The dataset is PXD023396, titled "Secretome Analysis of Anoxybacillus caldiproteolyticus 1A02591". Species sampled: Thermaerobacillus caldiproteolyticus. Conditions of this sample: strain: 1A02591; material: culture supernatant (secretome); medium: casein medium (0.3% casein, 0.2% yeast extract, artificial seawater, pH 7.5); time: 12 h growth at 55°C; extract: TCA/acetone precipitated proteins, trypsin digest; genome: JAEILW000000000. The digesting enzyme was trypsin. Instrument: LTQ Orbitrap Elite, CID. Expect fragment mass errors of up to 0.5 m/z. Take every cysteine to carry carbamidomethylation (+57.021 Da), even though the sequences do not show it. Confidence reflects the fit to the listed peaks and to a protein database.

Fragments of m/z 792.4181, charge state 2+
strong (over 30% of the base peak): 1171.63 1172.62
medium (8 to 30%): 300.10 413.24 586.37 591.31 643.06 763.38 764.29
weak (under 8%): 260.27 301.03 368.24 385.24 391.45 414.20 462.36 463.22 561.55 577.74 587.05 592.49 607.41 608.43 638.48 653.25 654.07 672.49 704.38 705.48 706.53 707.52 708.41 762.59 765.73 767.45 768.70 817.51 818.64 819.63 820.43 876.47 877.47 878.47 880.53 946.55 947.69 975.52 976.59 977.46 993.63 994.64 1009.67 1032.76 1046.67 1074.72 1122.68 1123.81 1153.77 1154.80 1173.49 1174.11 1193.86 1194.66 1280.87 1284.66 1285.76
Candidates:
1. GLEIPQELIEASER (prob. 0.99)
PTMs: none; Chemical formula: C68H114N18O25; Precursor error: +0.9 ppm; Backbone bonds with an ion: 9 of 13; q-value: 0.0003; Protein: HPr kinase/phosphorylase (hprK, A0A7W0C0S0); Protein positions: 91-104; Protein's organism: Thermaerobacillus caldiproteolyticus
Assigned peaks:
300.10: b_3
385.24: a_4
413.24: b_4
414.20: b_4 iso1
462.36: y_4
463.22: y_4 iso1
586.37: y_10 2+
591.31: y_5
592.49: y_5 iso1
643.06: y_11 2+
704.38: y_6
705.48: y_6 iso1
767.45: b_7
817.51: y_7
818.64: y_7 iso1
880.53: b_8
946.55: y_8
947.69: y_8 iso1
975.52: b_9-H2O
993.63: b_9
994.64: b_9 iso1
1074.72: y_9
1122.68: b_10
1123.81: b_10 iso1
1171.63: y_10
1172.62: y_10 iso1
1193.86: b_11
1284.66: y_11
1285.76: y_11 iso1